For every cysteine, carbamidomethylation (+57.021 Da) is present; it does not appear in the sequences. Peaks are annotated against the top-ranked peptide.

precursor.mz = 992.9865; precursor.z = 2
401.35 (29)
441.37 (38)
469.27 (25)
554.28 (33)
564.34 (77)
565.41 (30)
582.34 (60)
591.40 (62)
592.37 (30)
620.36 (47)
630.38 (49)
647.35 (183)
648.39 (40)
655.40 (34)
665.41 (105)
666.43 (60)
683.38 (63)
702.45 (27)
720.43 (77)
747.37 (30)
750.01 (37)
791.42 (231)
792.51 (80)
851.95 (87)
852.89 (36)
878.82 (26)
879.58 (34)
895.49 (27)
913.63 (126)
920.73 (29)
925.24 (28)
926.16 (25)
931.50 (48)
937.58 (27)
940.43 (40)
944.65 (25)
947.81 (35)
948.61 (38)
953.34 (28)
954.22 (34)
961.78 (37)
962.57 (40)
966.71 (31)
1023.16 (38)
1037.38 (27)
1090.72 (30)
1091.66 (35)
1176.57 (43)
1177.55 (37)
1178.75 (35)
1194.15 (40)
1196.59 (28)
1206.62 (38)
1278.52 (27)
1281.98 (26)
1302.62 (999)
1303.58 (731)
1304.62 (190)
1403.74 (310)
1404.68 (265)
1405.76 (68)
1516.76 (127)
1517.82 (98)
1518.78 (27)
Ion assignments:
ion	m/z
y5	591.40
y6	720.43
y7	791.42
y9	1090.72
y11	1302.62
y12	1403.74
y13	1516.76
b4	469.27
b5	582.34
b6	683.38
b8	895.49
y15-H2O^2	851.95
b5-H2O	564.34
b6-H2O	665.41
b10-H2O	1176.57
a5	554.28
a6	655.40
b5-H2O isotope	565.41
y5 isotope	592.37
b6-H2O isotope	666.43
y7 isotope	792.51
b10-H2O isotope	1177.55
y11 isotope	1303.58
y12 isotope	1404.68
y13 isotope	1517.82
Call: TYGFLTPDLWAETEVSR
Confidence: fairly confident, 90%
Modified residues: none
Elemental formula: C91H133N21O29
Mass error: +0.3 ppm
Intensity explained: 68%
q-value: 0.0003
Measured neutral mass: 1983.958 Da
Stretches of unproven order: T1-F4, P7-D8, L9-W10, T13-R17

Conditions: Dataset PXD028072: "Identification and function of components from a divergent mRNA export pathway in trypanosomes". This one is from Trypanosoma cruzi Dm28c. Conditions of this sample: strain: Dm28c; treatment: pull-down bait TcSub2. The digestion used trypsin. Spectra from LTQ Orbitrap XL ETD. MS2 resolution: low (0.5 m/z tolerance).